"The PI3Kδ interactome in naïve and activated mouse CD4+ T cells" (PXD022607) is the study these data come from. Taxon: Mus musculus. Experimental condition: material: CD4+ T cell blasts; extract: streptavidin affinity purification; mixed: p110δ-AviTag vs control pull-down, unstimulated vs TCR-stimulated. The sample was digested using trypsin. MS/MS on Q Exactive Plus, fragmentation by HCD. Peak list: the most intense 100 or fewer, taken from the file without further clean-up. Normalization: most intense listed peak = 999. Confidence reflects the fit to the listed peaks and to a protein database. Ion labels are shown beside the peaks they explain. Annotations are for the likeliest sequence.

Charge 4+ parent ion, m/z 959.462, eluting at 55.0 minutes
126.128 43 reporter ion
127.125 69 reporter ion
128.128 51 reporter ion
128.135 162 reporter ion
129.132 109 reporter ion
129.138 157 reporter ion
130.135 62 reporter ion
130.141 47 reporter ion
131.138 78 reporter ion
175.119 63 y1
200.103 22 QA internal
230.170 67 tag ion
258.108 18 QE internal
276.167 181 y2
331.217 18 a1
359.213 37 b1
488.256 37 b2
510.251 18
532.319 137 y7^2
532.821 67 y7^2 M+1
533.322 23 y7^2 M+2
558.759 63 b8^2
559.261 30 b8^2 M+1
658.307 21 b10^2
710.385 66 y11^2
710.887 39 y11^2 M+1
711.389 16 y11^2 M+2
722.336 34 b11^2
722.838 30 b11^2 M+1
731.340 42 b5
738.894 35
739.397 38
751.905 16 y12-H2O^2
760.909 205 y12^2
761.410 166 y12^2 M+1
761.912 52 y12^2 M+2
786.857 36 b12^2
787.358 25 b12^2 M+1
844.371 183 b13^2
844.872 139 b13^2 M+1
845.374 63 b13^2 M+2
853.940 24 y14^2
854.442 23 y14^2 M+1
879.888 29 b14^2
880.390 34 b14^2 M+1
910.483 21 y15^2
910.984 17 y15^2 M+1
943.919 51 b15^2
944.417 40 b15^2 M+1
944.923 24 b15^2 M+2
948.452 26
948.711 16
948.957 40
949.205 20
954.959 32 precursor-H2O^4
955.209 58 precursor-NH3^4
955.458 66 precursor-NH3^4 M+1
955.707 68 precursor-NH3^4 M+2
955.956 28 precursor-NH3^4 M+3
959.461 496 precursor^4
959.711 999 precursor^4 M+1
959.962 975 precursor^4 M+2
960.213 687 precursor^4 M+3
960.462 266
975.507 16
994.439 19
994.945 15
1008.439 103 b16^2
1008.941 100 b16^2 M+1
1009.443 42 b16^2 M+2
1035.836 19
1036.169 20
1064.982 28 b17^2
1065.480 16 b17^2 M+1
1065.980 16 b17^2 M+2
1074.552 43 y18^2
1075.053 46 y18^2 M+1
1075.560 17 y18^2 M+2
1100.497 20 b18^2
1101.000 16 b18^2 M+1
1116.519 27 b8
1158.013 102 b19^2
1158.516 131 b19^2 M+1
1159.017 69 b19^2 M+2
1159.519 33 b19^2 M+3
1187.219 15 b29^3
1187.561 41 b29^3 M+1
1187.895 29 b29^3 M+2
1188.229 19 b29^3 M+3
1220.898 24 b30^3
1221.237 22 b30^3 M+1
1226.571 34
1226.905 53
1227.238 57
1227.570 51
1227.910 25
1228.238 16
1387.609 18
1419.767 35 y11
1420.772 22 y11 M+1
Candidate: (tmt)-EEGGENRDQAQEDAQEIADTPSGDK(tmt)TSLETR 99%
Intensity explained: 90%
Bond coverage: 18 of 30
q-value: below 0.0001
Observed mass: 3833.819 Da
Residues whose order the peaks leave open: G3-E5, N6-D8, Q9-A10, P21-D24, K25-E29